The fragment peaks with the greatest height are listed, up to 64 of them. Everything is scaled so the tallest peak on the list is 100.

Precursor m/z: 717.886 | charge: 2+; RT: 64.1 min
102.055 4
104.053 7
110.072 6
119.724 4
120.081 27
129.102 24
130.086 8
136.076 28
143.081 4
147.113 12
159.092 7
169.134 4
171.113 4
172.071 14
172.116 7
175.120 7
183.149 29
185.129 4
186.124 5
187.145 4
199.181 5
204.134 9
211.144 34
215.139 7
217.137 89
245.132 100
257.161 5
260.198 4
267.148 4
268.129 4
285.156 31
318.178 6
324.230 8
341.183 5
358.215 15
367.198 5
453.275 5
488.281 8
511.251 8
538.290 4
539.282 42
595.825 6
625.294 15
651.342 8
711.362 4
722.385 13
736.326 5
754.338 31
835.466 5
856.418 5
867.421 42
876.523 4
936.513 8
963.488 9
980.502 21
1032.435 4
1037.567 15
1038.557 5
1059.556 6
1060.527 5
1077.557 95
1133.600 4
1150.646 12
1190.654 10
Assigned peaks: 147.113 = y1; 204.134 = y2; 367.198 = y3; 511.251 = y5; 625.294 = y6; 754.338 = y7; 867.421 = y8; 980.502 = y9; 1077.557 = y10; 539.282 = y10²⁺; 595.825 = y11²⁺; 245.132 = b2; 358.215 = b3; 129.102 = y1-H2O; 130.086 = y1-NH3; 186.124 = y2-H2O; 736.326 = y7-H2O; 1059.556 = y10-H2O; 1060.527 = y10-NH3; 217.137 = a2; 183.149 = internal LP-CO; 211.144 = internal LP; 324.230 = internal LLP; 102.055 = immonium E; 104.053 = immonium M; 136.076 = immonium Y
First choice: MLLPLIENGSYGK
Certainty: 99%
Close rivals: none found
Calculated monoisotopic mass: 1433.7588 Da
Share of listed intensity explained: 69%
Cleavages seen: 10 of 12
Likely also present: NGLLTTIAYGLNGK (2+, m/z 717.90): 172.071 = b2; 285.156 = b3; 318.178 = y3; 488.281 = y5; 651.342 = y6; 722.385 = y7; 835.466 = y8; 936.513 = y9; 1037.567 = y10; 1150.646 = y11

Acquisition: The sample was taken from Maribacter sp. MAR_2009_72. The sample: strain: MAR_2009_72 (DSM 29384); material: cells; medium: HaHa_100V with 0.3 g/L casamino acids; treatment: galactose; dose: 2 g/L; time: harvest at OD600 0.25. Proteins were subjected to digestion with trypsin. Run on Q Exactive HF, fragmented with HCD.